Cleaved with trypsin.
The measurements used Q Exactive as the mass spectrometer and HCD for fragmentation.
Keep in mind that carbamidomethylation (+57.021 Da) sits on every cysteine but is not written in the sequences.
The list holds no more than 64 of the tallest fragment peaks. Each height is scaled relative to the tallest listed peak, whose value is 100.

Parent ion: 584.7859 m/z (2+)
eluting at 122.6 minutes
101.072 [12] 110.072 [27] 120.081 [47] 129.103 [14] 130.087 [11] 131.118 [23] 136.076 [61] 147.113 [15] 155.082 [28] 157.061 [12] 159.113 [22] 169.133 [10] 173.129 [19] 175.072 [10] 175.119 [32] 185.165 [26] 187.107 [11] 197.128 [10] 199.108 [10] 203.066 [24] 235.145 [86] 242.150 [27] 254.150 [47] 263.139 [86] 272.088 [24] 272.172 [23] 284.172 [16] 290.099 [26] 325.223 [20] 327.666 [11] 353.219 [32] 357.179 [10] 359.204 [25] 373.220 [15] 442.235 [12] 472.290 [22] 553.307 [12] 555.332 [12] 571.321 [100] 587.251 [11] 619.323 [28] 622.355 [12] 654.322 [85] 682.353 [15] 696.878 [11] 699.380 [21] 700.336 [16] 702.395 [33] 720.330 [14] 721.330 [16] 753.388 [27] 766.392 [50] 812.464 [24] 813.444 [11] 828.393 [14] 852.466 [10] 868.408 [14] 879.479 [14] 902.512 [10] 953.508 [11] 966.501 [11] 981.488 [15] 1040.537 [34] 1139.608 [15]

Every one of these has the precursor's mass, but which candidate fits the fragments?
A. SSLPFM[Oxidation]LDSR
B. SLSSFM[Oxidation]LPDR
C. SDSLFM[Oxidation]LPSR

C (SDSLFM[Oxidation]LPSR). Matched fragment ions of the b and y series: 2 for A, 1 for B and 9 for C.

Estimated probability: 99%
Fragment annotation: y1 +R 175.119; y3 +PS 359.204; y4 +L 472.290; y5 +M[Oxidation] 619.323; y6 +F 766.392; y7 +L 879.479; y8 +S 966.501; b2 +SD 203.066; b3 +S 290.099; y6-CH4SO 702.395; y8-CH4SO 902.512; b3-H2O 272.088; a2 175.072; imm(F) 120.081